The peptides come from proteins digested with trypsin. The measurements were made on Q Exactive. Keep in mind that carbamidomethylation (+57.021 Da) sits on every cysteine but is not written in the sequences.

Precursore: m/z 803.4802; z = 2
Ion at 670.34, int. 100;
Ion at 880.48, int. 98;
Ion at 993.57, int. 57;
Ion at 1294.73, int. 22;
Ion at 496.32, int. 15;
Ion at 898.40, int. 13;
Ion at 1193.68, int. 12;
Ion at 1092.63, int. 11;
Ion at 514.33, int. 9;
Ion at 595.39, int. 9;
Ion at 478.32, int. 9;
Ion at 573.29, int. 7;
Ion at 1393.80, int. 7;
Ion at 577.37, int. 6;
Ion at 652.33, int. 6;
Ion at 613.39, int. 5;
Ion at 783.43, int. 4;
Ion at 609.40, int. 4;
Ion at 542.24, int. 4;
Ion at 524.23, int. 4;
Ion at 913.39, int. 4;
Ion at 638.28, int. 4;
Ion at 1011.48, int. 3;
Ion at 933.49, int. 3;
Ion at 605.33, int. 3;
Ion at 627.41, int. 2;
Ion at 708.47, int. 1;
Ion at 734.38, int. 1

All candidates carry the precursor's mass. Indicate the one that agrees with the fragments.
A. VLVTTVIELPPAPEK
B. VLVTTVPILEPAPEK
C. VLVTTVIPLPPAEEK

C, that is, VLVTTVIPLPPAEEK.

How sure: 99%
Peak annotations:
* 670.34 = y6
* 880.48 = y8
* 993.57 = y9
* 1294.73 = y12
* 496.32 = b5-H2O
* 1193.68 = y11
* 1092.63 = y10
* 514.33 = b5
* 595.39 = b6-H2O
* 573.29 = y5
* 1393.80 = y13
* 652.33 = y6-H2O
* 613.39 = b6
* 783.43 = y7
* 605.33 = int(PLPPAE)
* 708.47 = b7-H2O